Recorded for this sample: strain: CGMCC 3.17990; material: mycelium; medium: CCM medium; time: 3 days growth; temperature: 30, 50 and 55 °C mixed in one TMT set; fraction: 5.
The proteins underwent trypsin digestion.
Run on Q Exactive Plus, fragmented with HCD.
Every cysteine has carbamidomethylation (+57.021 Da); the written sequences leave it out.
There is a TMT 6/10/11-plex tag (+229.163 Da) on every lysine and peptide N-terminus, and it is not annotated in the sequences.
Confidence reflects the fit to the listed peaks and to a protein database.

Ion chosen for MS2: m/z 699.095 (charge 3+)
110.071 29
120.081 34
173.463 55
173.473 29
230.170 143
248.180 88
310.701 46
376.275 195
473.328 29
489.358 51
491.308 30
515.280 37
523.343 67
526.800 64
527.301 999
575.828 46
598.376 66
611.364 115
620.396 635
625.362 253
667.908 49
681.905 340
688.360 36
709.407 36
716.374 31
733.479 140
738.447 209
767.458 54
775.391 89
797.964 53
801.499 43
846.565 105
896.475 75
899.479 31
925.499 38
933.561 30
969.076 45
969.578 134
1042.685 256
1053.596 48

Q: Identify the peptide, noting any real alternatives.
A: SYTKDPVLLPFK
P(correct): 0.99

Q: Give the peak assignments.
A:
  376.275 y1
  523.343 y2
  620.396 y3
  310.701 y3++
  733.479 y4
  846.565 y5
  1042.685 y7
  1053.596 b5
  527.301 b5++
  575.828 b6++
  625.362 b7++
  681.905 b8++
  738.447 b9++
  120.081 imm F
  230.170 whole tag

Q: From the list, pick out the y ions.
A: y1, y2, y3, y4, y5 and y7.

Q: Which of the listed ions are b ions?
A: b5, b6, b7, b8 and b9.

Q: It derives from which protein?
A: 1-acyl-sn-glycerol-3-phosphate acyltransferase (CTHT_0070190, G0SHJ0, Chaetomium thermophilum), residues 187 to 198.

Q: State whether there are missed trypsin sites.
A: After K4; 1 in total.